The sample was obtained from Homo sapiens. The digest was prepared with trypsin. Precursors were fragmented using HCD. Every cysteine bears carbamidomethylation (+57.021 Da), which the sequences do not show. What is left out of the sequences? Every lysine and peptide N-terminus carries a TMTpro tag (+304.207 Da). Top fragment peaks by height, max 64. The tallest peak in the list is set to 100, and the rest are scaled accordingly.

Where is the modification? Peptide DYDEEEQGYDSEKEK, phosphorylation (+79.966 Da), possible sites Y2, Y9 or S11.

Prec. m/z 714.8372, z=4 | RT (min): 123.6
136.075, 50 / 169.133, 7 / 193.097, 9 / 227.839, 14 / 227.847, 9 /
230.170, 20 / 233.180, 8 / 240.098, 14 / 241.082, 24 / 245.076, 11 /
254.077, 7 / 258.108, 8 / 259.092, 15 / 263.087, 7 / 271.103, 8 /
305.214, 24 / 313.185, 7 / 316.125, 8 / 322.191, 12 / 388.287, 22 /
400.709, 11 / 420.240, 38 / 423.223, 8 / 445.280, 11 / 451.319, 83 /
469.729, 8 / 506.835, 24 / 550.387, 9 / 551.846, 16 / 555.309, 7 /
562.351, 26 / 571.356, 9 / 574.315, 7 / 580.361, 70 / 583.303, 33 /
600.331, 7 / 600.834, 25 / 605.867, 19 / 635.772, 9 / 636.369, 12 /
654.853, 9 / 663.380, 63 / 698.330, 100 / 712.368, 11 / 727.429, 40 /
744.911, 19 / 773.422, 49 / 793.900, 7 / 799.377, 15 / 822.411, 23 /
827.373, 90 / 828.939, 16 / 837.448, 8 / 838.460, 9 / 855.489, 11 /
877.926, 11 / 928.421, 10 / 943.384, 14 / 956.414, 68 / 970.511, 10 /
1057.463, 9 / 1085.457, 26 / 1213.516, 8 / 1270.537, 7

y5^2+ at 654.853 and y6^2+ at 712.368 can be matched with the modification on S11, but not with it on Y9. When tested against b3 at 698.330, b4 at 827.373 and b5 at 956.414, the placement at S11 holds and the placement at Y2 does not. The position is S11, as in DYDEEEQGYDS(+79.97)EKEK.

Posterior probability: 0.99
Ions assigned:
b3: 698.330
b4: 827.373
y1: 451.319
y2: 580.361
b5: 956.414
y6-H3PO4^2+: 663.380
imm. Y: 136.075
y8-H3PO4^2+: 773.422
b1: 420.240
b2: 583.303
b6: 1085.457
y2-H2O: 562.351
internal-EE-H2O: 241.082
tag ion: 305.214
y3^2+: 506.835
y8^2+: 822.411
y5-H3PO4^2+: 605.867
y7-H3PO4^2+: 744.911
internal-EE: 259.092
a4: 799.377
internal-EQ-H2O: 240.098
y6^2+: 712.368
y9-NH3^2+: 877.926
internal-DE: 245.076
a5: 928.421
y4^2+: 571.356
a6: 1057.463
y5^2+: 654.853
b7: 1213.516
internal-EQ: 258.108
y9-H3PO4^2+: 837.448
b8: 1270.537
y7^2+: 793.900
a2: 555.309